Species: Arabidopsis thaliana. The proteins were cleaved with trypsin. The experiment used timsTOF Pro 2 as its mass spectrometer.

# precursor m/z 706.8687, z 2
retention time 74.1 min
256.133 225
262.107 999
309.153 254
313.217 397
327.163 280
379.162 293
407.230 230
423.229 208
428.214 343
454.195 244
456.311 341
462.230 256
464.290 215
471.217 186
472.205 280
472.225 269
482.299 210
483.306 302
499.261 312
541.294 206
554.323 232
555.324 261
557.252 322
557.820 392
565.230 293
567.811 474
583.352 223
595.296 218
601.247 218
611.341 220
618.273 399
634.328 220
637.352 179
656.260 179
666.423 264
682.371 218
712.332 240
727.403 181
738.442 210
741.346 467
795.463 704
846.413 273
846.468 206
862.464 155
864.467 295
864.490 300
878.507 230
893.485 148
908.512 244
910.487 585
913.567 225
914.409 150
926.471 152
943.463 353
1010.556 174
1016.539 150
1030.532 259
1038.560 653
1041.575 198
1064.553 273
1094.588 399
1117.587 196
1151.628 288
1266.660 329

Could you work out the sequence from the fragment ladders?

The precursor, m/z 706.8687 with charge state 2+, has neutral mass 1411.723 Da.

b-ion ladder, read starting at the N-terminus, from a single proton (1.007):
b? 256.133: +255.126 = an unresolved gap
b? 482.299: +226.166 = a mass that would fit L/I + L/I
b? 611.341: +129.042 = E
b? 682.371: +71.030 = A
b? 795.463: +113.092 = L/I
b? 910.487: +115.024 = D
b? 1038.560: +128.073 = Q
b? 1151.628: +113.068 = L/I
Last b -> MH+ - H2O (whole peptide): 243.09 = a gap (could be D + Q, or E + N, or G + W, in either order)

Combined: {255.126}{226.166}EALDQL{243.09}. These steps give only the mass of each gap. L = Leu or Ile.

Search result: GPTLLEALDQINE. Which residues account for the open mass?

255.126 Da is GPT, whose residues add up to 255.122.
226.166 Da is LL, whose residues add up to 226.168.
243.09 Da is NE, whose residues add up to 243.086.
Calculated mass 1411.719 Da; observed 1411.723 Da.

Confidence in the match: 0.99
Ion assignments:
262.107 y2
618.273 y5
256.133 b3
482.299 b5
611.341 b6
682.371 b7
795.463 b8
910.487 b9
1038.560 b10
1151.628 b11
601.247 y5-NH3
914.409 y8-NH3
464.290 b5-H2O
1010.556 a10
428.214 internal-ALDQ
471.217 internal-DQIN
554.323 internal-PTLLE